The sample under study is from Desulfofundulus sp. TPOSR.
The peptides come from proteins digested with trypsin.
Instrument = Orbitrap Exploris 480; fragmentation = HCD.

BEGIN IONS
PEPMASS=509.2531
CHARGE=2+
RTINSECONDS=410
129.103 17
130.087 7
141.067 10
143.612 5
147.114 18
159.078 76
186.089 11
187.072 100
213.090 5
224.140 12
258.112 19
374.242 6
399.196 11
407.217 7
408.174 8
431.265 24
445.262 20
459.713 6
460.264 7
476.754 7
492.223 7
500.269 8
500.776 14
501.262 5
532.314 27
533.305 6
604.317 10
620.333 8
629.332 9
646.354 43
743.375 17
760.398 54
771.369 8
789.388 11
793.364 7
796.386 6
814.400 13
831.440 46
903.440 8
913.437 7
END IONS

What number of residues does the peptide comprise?
A total of 11 residues.

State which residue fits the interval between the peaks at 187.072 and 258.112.
The spacing of 71.040 matches alanine (A), whose residue mass is 71.037.

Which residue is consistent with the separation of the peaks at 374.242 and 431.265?
The spacing comes out at 57.023. That corresponds to glycine (G), residue mass 57.021.

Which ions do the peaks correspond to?
y1-18 (129.103), y1-17 (130.087), y1 (147.114), a2 (159.078), AN internal (186.089), b2 (187.072), b3 (258.112), y4 (374.242), y9-18(2+) (407.217), y5 (431.265), y6 (532.314), y7-17 (629.332), y7 (646.354), y8-17 (743.375), y8 (760.398), y9-17 (814.400), y9 (831.440)

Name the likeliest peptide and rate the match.
DAANNTGGAVK
Est. probability: 0.99

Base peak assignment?
You are looking at b2 at m/z 187.072, which corresponds to the first 2 residues (DA), charge 1+.